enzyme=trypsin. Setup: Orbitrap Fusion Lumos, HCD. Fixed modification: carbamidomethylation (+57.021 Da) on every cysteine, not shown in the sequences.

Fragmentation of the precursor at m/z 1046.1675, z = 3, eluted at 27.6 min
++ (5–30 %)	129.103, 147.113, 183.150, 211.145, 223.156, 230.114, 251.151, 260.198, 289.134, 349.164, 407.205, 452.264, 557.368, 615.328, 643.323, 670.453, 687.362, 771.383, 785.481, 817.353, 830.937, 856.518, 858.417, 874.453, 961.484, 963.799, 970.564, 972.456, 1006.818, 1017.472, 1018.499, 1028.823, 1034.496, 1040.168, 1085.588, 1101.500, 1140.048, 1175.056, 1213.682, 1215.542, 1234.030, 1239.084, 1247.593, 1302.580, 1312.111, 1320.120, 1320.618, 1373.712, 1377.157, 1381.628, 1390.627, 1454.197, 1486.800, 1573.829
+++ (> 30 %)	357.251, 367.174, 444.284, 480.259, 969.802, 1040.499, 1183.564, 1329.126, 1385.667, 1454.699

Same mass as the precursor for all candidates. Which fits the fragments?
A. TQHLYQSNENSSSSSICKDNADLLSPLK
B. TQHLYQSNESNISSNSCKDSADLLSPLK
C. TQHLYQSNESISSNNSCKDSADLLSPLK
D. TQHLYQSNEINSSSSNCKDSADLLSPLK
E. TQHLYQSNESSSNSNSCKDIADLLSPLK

Best fit: A

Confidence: secure, 99%
Peaks accounted for: 147.113 is y1 +K | 260.198 is y2 +L | 357.251 is y3 +P | 444.284 is y4 +S | 557.368 is y5 +L | 670.453 is y6 +L | 785.481 is y7 +D | 856.518 is y8 +A | 970.564 is y9 +N | 1085.588 is y10 +D | 1213.682 is y11 +K | 1373.712 is y12 +C | 687.362 is y12++ | 1486.800 is y13 +I | 1573.829 is y14 +S | 830.937 is y15++ +S | 874.453 is y16++ +S | 961.484 is y18++ +SS | 1018.499 is y19++ +N | 1140.048 is y21++ +NE | 1183.564 is y22++ +S | 1247.593 is y23++ +Q | 1329.126 is y24++ +Y | 1385.667 is y25++ +L | 1454.197 is y26++ +H | 969.802 is y26+++ | 230.114 is b2 +TQ | 367.174 is b3 +H | 480.259 is b4 +L | 643.323 is b5 +Y | 771.383 is b6 +Q | 858.417 is b7 +S | 972.456 is b8 +N | 1101.500 is b9 +E | 1215.542 is b10 +N | 1302.580 is b11 +S | 1234.030 is b22++ | 1390.627 is b25++ +LLS | 129.103 is y1-H2O | 1175.056 is y22-NH3++ | 1239.084 is y23-NH3++ | 1320.120 is y24-H2O++ | 1320.618 is y24-NH3++ | 1377.157 is y25-NH3++ | 349.164 is b3-H2O | 1381.628 is b25-H2O++ | 452.264 is a4 | 615.328 is a5 | 1040.168 is precursor-H2O+++ | 1040.499 is precursor-NH3+++ | 183.150 is int(PL-CO) | 211.145 is int(PL) | 223.156 is int(HL-CO) | 251.151 is int(HL) | 289.134 is int(CK) | 1454.699 is y26++ iso1